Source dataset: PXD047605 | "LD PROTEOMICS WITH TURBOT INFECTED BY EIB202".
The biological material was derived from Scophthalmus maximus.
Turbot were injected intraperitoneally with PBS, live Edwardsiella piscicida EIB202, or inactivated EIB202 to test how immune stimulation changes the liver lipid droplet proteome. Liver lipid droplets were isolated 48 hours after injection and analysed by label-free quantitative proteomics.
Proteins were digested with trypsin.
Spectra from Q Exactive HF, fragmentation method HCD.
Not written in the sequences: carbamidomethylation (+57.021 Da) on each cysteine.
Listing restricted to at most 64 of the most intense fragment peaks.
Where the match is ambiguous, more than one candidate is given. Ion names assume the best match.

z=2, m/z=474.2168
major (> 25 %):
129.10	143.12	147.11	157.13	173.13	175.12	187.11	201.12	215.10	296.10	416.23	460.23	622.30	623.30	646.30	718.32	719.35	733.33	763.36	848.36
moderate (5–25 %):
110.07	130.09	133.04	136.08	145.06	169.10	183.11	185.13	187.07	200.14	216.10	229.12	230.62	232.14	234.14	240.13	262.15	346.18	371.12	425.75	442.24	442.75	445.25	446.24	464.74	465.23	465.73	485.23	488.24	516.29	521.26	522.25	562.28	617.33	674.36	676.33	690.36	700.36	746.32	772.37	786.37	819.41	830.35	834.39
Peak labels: 175.12 y(1) | 187.11 a(2) | 215.10 b(2) | 230.62 y(4)^2+ | 232.14 y(2) | 460.23 y(4) | 646.30 y(6) | 733.33 y(7) | 830.35 y(8)-18 | 848.36 y(8)
Putative IDs:
1. VDSGEPMGR (confidence 0.99)
PTMs: none; Molecular formula: C37H62N12O15S; Explained intensity: 31%; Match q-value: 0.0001; Precursor neutral mass: 946.419 Da; Order not shown by the fragments: G4-E5, P6-M7